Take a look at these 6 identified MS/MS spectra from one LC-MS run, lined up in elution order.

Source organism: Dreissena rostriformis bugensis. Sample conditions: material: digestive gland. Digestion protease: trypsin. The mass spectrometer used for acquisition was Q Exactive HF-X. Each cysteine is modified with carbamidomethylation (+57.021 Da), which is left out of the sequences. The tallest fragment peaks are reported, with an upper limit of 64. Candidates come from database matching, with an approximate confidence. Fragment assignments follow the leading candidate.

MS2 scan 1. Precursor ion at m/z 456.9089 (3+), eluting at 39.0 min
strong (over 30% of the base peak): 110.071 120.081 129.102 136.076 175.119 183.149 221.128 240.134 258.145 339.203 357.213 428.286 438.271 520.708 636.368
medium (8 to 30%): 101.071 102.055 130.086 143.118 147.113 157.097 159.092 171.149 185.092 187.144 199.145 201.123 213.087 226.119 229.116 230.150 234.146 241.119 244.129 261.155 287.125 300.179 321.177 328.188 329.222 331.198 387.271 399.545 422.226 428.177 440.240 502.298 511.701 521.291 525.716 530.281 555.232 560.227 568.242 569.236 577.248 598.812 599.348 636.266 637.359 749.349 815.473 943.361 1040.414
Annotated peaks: 101.071: immonium Q | 110.071: immonium H | 129.102: y(1)-H2O+ | 130.086: y(1)-NH3+ | 147.113: y(1)+ | 234.146: y(2)+ | 261.155: y(5)++ | 321.177: y(3)+ | 422.226: y(4)+ | 521.291: y(5)+ | 636.266: b(6)+ | 749.349: b(7)+
Possible identities:
  AHPSQDLVVTSSK - probable, 90%
Share of listed intensity explained: 20%
Protein match: WD repeat-containing protein 37 (DPMN_075573, A0A9D4BLM7)
Location: 315-327
Order not shown by the fragments: A1-D6

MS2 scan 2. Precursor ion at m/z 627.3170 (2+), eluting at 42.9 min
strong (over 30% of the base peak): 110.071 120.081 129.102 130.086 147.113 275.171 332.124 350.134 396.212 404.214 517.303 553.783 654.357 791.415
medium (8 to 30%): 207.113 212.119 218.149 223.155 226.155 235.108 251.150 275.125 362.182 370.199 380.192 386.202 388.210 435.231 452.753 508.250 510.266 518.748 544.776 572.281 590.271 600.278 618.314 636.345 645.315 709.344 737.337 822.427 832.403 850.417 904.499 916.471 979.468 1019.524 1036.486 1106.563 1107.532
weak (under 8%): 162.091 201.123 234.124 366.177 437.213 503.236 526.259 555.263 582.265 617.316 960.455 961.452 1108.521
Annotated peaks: 110.071: immonium H | 120.081: immonium F | 129.102: y(1)-H2O+ | 130.086: y(1)-NH3+ | 147.113: y(1)+ | 201.123: y(2)-NH3+ | 207.113: a(2)+ | 218.149: y(2)+ | 223.155: int LH-CO | 235.108: b(2)+ | 251.150: int LH | 275.125: int HH | 275.171: y(3)+ | 332.124: b(3)-H2O+ | 350.134: b(3)+ | 362.182: int HLE-H2O | 366.177: int DLH | 380.192: int HLE | 386.202: y(4)-H2O+ | 388.210: int LHH | 396.212: y(7)++ | 404.214: y(4)+ | 437.213: int HLEG | 452.753: y(8)++ | 503.236: int DLHH | 510.266: y(9)++ | 517.303: y(5)+ | 518.748: b(9)++ | 544.776: y(10)-H2O++ | 553.783: y(10)++ | 572.281: a(5)+ | 582.265: b(5)-H2O+ | 600.278: b(5)+ | 618.314: p-H2O++ | 636.345: y(6)-H2O+ | 654.357: y(6)+ | 709.344: a(6)+ | 737.337: b(6)+ | 791.415: y(7)+ | 822.427: a(7)+ | 832.403: b(7)-H2O+ | 850.417: b(7)+ | 904.499: y(8)+ | 961.452: b(8)-H2O+ | 979.468: b(8)+ | 1019.524: y(9)+ | 1036.486: b(9)+ | 1106.563: y(10)+ | 1107.532: b(10)+
Possible identities:
  FSDLHHLEGAK - confident, 99%
Share of listed intensity explained: 90%
Protein match: EF-hand domain-containing protein (DPMN_065614, A0A9D3YXI5)
Location: 37-47
Order not shown by the fragments: none

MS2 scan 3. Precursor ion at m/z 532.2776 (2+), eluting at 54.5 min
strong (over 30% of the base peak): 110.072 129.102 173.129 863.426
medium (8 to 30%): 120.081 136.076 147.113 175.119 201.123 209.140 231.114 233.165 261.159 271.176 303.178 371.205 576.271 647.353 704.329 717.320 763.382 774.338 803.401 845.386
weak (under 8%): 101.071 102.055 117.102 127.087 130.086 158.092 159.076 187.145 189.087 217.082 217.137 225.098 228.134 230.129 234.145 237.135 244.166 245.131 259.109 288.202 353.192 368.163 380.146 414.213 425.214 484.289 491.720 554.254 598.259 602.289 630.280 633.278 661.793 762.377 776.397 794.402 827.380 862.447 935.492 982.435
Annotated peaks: 102.055: immonium E | 110.072: immonium H | 129.102: y(1)-H2O+ | 130.086: y(1)-NH3+ | 136.076: immonium Y | 147.113: y(1)+ | 173.129: a(2)+ | 201.123: b(2)+ | 234.145: y(2)+ | 353.192: y(3)-H2O+ | 371.205: y(3)+ | 380.146: int SEY | 414.213: int YLH | 484.289: y(4)+ | 647.353: y(5)+ | 776.397: y(6)+ | 863.426: y(7)+
Possible identities:
  SLSEYLHSK - probable, 90%
Share of listed intensity explained: 46%
Order not shown by the fragments: S1-L2

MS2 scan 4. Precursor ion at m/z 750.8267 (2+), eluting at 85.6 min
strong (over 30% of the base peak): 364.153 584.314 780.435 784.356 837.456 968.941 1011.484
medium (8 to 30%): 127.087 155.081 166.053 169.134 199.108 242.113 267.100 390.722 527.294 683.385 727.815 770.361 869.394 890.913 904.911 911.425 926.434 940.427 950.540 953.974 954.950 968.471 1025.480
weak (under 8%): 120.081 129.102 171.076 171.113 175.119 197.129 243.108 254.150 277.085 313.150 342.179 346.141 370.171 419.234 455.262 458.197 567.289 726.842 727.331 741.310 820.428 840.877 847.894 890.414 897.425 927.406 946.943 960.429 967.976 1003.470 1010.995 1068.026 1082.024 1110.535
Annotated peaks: 120.081: immonium F | 166.053: y(1)+ | 243.108: b(2)+ | 267.100: y(2)+ | 346.141: y(3)-H2O+ | 364.153: y(3)+ | 727.331: b(7)-H2O+
Possible identities:
  NQCGIATASSFPTM(+15.99) - probable, 90%
Share of listed intensity explained: 9%
Protein match: Peptidase C1A papain C-terminal domain-containing protein (DPMN_033259, A0A9D4M5E5)
Location: 189-202
Order not shown by the fragments: N1-Q2, C3-F11

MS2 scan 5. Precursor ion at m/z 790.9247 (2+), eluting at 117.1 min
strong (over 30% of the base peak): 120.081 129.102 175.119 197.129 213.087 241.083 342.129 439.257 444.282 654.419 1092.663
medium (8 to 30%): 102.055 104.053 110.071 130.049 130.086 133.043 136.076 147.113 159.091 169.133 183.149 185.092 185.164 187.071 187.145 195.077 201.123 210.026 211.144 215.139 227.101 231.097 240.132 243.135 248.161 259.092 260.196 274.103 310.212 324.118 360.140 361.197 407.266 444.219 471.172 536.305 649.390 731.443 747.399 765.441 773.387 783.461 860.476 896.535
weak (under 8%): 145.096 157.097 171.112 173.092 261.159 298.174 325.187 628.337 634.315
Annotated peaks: 102.055: a(1)+ | 129.102: y(1)-H2O+ | 130.049: b(1)+ | 130.086: y(1)-NH3+ | 147.113: y(1)+ | 169.133: int PV-CO | 183.149: int PI-CO | 197.129: int PV | 201.123: int VT | 211.144: int PI | 215.139: int LE-CO | 227.101: int EP | 231.097: a(2)+ | 241.083: b(2)-H2O+ | 243.135: int LE | 248.161: y(2)+ | 259.092: b(2)+ | 298.174: int PVT | 310.212: int PVL | 342.129: b(3)-H2O+ | 360.140: b(3)+ | 407.266: int PIPV | 439.257: int EPVL | 444.282: y(4)+ | 471.172: b(4)-H2O+ | 536.305: int PVLEP | 649.390: int PVLEPI | 654.419: y(6)+ | 783.461: y(7)+ | 1092.663: y(10)+
Possible identities:
  (+42.01)-SETEPVLEPIPVTK - confident, 99%
Share of listed intensity explained: 61%
Protein match: Uncharacterized protein (DPMN_005099, A0A9D4RTK6)
Location: 2-15
Order not shown by the fragments: P5-L7, P9-I10, P11-V12

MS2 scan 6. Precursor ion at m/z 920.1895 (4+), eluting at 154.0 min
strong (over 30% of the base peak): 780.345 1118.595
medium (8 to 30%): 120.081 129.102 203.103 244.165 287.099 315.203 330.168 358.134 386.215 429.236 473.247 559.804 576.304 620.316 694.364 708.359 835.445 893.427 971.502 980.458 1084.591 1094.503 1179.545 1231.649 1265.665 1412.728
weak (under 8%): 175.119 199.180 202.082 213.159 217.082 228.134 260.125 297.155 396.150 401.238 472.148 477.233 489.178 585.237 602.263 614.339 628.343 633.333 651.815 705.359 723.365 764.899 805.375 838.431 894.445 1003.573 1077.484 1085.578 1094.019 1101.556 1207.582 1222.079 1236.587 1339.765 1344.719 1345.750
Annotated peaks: 120.081: immonium F | 175.119: y(1)+ | 228.134: int GGI | 287.099: b(3)+ | 358.134: b(4)+ | 386.215: y(3)+ | 472.148: b(5)-NH3+ | 473.247: y(4)+ | 489.178: b(5)+ | 585.237: b(6)-NH3+ | 602.263: b(6)+ | 620.316: y(5)+ | 780.345: y(6)+ | 893.427: y(7)+ | 980.458: y(8)+ | 1077.484: y(9)-NH3+ | 1094.019: b(19)++ | 1094.503: y(9)+ | 1179.545: b(22)++ | 1207.582: y(10)+
Possible identities:
  DGNAMLWDLNEGKHLYTLDGGGIINSLCFSPNR - probable, 90%
Share of listed intensity explained: 36%
Protein match: Small ribosomal subunit protein RACK1 (DPMN_025472, A0A9D4LPD0)
Location: 209-241
Order not shown by the fragments: D1-N3, W7-D19, P31-N32
Probable co-eluting peptide: TDLVFFPVSGFTGANLR (2+), giving 217.082: b(2)+ | 330.168: b(3)+ | 429.236: b(4)+ | 576.304: b(5)+ | 835.445: y(8)+ | 1118.595: y(11)+ | 1265.665: y(12)+ | 1412.728: y(13)+